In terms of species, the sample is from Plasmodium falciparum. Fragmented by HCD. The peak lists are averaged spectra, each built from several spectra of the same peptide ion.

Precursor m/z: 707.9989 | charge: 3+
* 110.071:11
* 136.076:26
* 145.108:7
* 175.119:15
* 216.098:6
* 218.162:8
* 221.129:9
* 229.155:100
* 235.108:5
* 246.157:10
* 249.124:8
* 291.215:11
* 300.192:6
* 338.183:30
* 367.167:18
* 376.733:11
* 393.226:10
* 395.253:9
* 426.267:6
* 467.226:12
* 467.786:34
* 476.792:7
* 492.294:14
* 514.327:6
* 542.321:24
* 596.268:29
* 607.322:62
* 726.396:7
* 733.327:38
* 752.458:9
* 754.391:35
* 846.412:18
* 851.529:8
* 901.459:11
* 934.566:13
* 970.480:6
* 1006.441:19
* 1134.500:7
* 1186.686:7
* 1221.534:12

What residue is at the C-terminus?
That is arginine (R).

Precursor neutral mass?
It comes to 2120.975 Da, via (m/z − 1.00728) × 3.

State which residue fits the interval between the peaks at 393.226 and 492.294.
A residue mass of 99.068, that of valine (V), matches the observed gap of 99.068.

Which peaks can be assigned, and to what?
y1 +R: 175.119
y2 +Y: 338.183
y3 +E: 467.226
y4 +E: 596.268
y5 +H: 733.327
y5++: 367.167
y6 +L: 846.412
y7 +C[Carbamidomethyl]: 1006.441
y8 +Q: 1134.500
y9 +S: 1221.534
b1 +[iTRAQ4plex]-T: 246.157
b2 +F: 393.226
b3 +V: 492.294
b4 +D: 607.322
b5 +F: 754.391
b6 +F: 901.459
b7-H2O: 970.480
a1: 218.162
a5: 726.396
SQ internal: 216.098
FS internal: 235.108
Imm-H: 110.071
Imm-Y: 136.076
intact tag: 145.108

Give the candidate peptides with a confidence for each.
[iTRAQ4plex]-TFVDFFSQC[Carbamidomethyl]LHEEYR
Confidence: high
Competing matches: none

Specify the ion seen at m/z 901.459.
The identity of the m/z 901.459 peak is b6: the first 6 residues (TFVDFF), charge 1+.